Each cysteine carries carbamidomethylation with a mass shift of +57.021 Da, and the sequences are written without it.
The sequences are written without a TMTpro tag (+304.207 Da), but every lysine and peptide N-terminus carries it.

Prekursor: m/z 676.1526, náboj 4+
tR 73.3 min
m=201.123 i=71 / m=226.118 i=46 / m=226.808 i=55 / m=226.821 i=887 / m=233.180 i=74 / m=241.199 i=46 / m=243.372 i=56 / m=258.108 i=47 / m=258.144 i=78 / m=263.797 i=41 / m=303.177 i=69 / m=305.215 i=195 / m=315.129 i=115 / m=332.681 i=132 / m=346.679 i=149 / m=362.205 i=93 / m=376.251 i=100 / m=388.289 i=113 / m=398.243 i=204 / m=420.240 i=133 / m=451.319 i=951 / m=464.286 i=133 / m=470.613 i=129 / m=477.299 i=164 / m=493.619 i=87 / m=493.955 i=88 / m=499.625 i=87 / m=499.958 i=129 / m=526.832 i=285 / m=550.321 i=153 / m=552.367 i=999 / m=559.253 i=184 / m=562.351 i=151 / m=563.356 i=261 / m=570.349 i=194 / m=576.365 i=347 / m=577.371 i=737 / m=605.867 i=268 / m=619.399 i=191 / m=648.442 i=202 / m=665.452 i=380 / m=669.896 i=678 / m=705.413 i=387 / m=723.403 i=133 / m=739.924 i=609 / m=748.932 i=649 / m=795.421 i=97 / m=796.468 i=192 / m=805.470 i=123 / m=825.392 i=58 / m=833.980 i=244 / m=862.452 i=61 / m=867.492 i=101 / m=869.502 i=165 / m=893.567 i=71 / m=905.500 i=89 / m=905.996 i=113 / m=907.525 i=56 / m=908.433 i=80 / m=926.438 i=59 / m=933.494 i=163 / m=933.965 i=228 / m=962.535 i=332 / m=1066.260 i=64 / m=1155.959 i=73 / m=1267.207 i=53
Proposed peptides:
1) KTDVSAQASLGAADLLTK (very high, 99%)
PTMs: only the fixed ones
Elemental formula: C100[13C]21H208N24[15N]6O37
Precursor mass error: -1.1 ppm
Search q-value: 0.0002
Taxon: Bdellovibrio bacteriovorus
Order taken from the database: K1-D3
Fragment matches:
201.123,int SL
258.108,int AAD
258.144,int VSA
305.215,cleaved tag
315.129,int GAAD
451.319,y1
477.299,b3++
526.832,b4++
552.367,y2
570.349,b5++
605.867,b6++
665.452,y3
669.896,b7++
705.413,b8++
739.924,b9-H2O++
748.932,b9++
796.468,b10-H2O++
805.470,b10++
833.980,b11++
869.502,b12++
893.567,y5
962.535,b14++

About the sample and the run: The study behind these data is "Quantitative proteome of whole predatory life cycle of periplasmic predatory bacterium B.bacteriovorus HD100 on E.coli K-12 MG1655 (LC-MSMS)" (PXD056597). Sample organism: Bdellovibrio bacteriovorus HD100. The sample: strain: HD100 and K-12 MG1655; material: cell pellet; genotype: wild type; medium: Ca/HEPES buffer. Digestion enzyme: trypsin. Tandem mass spectra were obtained on Orbitrap Fusion Lumos.